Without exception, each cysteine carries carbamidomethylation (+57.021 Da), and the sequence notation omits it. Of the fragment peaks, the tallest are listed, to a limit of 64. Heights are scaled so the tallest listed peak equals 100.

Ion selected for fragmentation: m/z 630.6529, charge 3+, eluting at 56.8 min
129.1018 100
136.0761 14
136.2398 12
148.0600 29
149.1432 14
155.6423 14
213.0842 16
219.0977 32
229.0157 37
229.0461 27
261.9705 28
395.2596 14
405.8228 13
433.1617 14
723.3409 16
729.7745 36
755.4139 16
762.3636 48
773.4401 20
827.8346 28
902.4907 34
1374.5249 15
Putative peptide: KTSAGTTDPEEATRLLAE (90%)
Modifications: none
Bonds covered: 6 of 17
Source protein: Ensconsin (MAP7, Q14244)
Protein positions: 468-485
Organism: Homo sapiens
Order not fixed by the main ion series: K1-D8, P9-E10, A12-R14
Fragment matches: 762.3636: b8; 902.4907: y8; 219.0977: y2; 148.0600: y1; 773.4401: y7; 723.3409: b14^2

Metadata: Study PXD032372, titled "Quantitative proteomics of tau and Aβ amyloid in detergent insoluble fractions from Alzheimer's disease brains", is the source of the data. Sample origin: Homo sapiens. Conditions of this sample: material: frontal cortex; clinical group: Alzheimer's disease. The enzyme used for digestion was Lys-N. Recorded with HCD fragmentation (instrument: Orbitrap Eclipse).